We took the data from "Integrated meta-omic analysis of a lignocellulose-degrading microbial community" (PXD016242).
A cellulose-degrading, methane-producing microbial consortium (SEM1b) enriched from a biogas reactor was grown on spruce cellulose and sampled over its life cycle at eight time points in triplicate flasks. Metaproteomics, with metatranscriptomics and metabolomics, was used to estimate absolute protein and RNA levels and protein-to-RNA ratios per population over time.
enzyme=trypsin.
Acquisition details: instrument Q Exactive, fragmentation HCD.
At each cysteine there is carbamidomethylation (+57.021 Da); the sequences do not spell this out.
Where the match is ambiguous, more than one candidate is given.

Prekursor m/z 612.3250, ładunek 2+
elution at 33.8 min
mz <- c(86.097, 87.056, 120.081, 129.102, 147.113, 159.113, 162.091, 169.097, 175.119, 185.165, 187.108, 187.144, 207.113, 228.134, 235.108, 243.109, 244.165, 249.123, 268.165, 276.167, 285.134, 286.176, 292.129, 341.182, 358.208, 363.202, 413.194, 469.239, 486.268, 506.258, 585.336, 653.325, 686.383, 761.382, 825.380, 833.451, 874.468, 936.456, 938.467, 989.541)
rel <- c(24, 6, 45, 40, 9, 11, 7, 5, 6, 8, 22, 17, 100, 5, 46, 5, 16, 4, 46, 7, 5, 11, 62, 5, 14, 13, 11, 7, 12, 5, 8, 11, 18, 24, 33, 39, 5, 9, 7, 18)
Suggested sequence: VSVLPTM[+15.9949]FGEK
Conf.: probable, 90%
Mods: oxidation on M7; Calculated mass: 1222.6268 Da; Explained intensity: 39%; Bond coverage: 4 of 10; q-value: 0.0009; Protein: Type II secretion system protein E (Cthe_1107, A3DEG0); Protein's organism: Acetivibrio thermocellus; Observed mass: 1222.635 Da
Peak labels: 147.113 y1 +K | 825.380 y7 | 413.194 y7++ | 938.467 y8 +L | 187.108 b2 +VS | 286.176 b3 +V | 129.102 y1-H2O | 761.382 y7-CH4SO | 874.468 y8-CH4SO | 169.097 b2-H2O | 268.165 b3-H2O | 159.113 a2 | 86.097 immonium L/I | 120.081 immonium F